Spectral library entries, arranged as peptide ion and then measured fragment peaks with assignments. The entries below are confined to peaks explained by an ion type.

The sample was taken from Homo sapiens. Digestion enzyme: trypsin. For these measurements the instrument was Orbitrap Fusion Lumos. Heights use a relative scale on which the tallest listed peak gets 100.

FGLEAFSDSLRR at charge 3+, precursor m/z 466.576
143.118 | 14 [internal-GL-CO]
171.113 | 8 [internal-GL]
173.092 | 3 [internal-EA-CO]
175.119 | 21 [y1]
177.102 | 13 [a2]
183.076 | 2 [internal-EA-H2O]
191.118 | 5 [internal-AF-CO]
201.087 | 4 [internal-EA]
205.097 | 20 [b2]
215.139 | 7 [internal-LE-CO]
219.113 | 3 [internal-AF]
243.134 | 9 [internal-LE]
266.172 | 23 [y4++]
300.156 | 6 [internal-GLE]
314.172 | 2 [internal-LEA]
318.181 | 3 [b3]
323.686 | 2 [y5++]
367.201 | 5 [y6++]
371.193 | 4 [internal-GLEA]
440.736 | 16 [y7++]
476.254 | 57 [y8++]
514.310 | 4 [y4-NH3]
531.337 | 12 [y4]
531.770 | 17 [y9-H2O++]
540.776 | 60 [y9++]
588.312 | 1 [y10-H2O++]
597.318 | 37 [y10++]
616.823 | 6 [y11-H2O++]
625.828 | 100 [y11++]
629.337 | 5 [y5-NH3]
646.362 | 2 [y5]
715.384 | 2 [y6-H2O]
716.369 | 17 [y6-NH3]
733.394 | 6 [y6]
863.436 | 10 [y7-NH3]
880.460 | 4 [y7]
934.474 | 8 [y8-NH3]
951.499 | 3 [y8]
1063.516 | 4 [y9-NH3]
Match probability: 0.99